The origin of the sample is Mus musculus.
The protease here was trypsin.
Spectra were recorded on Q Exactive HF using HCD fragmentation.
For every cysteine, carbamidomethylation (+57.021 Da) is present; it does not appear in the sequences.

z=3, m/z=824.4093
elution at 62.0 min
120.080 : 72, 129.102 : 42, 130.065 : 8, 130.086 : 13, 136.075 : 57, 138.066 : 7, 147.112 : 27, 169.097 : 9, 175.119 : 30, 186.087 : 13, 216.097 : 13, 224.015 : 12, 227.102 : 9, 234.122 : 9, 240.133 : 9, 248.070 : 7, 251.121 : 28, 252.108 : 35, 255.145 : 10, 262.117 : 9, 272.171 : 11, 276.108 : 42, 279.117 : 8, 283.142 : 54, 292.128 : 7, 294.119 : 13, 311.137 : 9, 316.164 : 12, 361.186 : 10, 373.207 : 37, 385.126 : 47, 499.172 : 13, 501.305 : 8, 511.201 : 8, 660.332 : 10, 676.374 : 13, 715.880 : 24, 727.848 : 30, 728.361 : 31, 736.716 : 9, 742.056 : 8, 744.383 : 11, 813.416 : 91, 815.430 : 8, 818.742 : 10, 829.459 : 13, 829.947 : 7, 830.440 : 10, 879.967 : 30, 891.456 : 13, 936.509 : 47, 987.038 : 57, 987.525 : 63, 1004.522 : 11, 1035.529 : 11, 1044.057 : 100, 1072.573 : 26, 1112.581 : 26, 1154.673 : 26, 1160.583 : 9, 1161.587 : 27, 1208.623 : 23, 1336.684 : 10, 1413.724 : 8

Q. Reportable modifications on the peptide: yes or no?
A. Negative.

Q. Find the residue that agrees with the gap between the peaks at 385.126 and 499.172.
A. Difference 114.046, in line with asparagine (N) (residue mass 114.043).

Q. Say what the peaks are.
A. 175.119 y1, 272.171 y2, 676.374 y6, 1072.573 y10, 715.880 y13^2, 879.967 y16^2, 936.509 y17^2, 987.038 y18^2, 1044.057 y19^2, 1112.581 y20^2, 742.056 y20^3, 248.070 b2, 385.126 b3, 499.172 b4, 255.145 y2-17, 1413.724 y13-17, 1035.529 y19-17^2, 818.742 prec-17^3, 292.128 internal-GYA, 136.075 immonium Y

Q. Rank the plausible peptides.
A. SCHNTLTNIAMRPGLEGYALPR
Confidence: 99%